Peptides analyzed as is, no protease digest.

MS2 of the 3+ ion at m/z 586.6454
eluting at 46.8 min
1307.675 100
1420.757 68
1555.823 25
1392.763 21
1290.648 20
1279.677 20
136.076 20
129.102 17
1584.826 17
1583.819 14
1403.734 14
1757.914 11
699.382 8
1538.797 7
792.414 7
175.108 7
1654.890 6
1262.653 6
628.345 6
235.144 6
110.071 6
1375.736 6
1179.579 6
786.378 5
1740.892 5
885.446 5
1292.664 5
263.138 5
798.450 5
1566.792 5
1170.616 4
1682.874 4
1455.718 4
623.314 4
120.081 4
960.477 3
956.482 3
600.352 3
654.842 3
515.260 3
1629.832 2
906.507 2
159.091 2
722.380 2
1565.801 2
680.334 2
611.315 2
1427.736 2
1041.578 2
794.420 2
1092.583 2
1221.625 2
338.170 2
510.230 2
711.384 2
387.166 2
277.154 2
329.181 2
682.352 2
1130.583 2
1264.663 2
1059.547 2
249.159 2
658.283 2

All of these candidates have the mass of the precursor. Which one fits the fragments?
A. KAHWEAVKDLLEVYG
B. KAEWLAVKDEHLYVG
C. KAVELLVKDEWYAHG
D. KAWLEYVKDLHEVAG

KAEWLAVKDEHLYVG, listed as B.

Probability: 99%
Identified fragments: 110.071: imm. H, 136.076: imm. Y, 159.091: imm. W, 175.108: y2, 235.144: internal-YV-CO, 249.159: internal-LY-CO, 263.138: internal-YV, 277.154: internal-LY, 329.181: b3, 338.170: y3, 387.166: internal-AEW, 510.230: internal-KDEH, 515.260: b4, 600.352: a5, 611.315: b5-NH3, 628.345: b5, 682.352: b6-NH3, 699.382: b6, 792.414: b13²⁺, 798.450: b7, 960.477: y8, 1041.578: b9, 1059.547: y9, 1130.583: y10, 1170.616: b10, 1279.677: a11, 1290.648: b11-NH3, 1307.675: b11, 1392.763: a12, 1403.734: b12-NH3, 1420.757: b12, 1555.823: a13, 1565.801: b13-H2O, 1566.792: b13-NH3, 1583.819: b13, 1584.826: b13 iso1, 1629.832: y14, 1654.890: a14, 1682.874: b14, 1757.914: prec